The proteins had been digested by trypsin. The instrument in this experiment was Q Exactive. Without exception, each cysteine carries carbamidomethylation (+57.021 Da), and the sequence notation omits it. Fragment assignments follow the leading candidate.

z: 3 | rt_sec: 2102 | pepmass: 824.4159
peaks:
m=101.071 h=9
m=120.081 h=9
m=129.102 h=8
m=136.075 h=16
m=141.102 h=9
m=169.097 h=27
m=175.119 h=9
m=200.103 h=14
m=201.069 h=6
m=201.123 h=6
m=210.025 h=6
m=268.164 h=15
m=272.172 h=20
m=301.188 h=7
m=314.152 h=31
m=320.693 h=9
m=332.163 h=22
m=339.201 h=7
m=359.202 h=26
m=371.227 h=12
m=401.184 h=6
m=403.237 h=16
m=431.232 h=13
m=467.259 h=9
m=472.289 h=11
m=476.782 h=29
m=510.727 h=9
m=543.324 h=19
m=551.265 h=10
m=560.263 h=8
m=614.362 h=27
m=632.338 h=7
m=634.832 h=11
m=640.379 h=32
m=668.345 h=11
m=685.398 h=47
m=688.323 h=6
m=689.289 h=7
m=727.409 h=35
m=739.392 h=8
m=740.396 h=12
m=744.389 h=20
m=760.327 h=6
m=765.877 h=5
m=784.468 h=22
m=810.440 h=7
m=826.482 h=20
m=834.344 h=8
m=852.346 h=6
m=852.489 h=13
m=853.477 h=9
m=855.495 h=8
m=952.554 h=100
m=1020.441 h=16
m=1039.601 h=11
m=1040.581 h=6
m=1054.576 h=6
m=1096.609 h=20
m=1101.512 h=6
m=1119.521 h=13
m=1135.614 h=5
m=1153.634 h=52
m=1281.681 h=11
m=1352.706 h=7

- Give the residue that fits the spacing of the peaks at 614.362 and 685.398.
  The residue matching the gap of 71.036 is alanine (A), residue mass 71.037.

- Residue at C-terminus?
  Arginine (R)

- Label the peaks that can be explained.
    175.12 y1
  272.17 y2
  359.20 y3
  472.29 y4
  543.32 y5
  614.36 y6
  685.40 y7
  784.47 y8
  855.50 y9
  952.55 y10
  476.78 y10 2+
  1039.60 y11
  1096.61 y12
  1153.63 y13
  1281.68 y14
  810.44 y18 2+
  332.16 b3
  431.23 b4
  852.35 b8
  1020.44 b10
  1119.52 b11
  1135.61 y13-H2O
  632.34 y14-H2O 2+
  668.35 y15-NH3 2+
  201.07 b2-H2O
  314.15 b3-H2O
  834.34 b8-H2O
  1101.51 b11-H2O
  403.24 a4
  141.10 int. PA-CO
  169.10 int. PA
  200.10 int. AQ
  201.12 int. SL
  268.16 int. PAV
  339.20 int. PAVA
  467.26 int. PAVAQ
  101.07 imm. Q

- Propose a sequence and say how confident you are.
  MSLVSCSSPAVAQGGSPAVAAALSPR
Conf.: near certain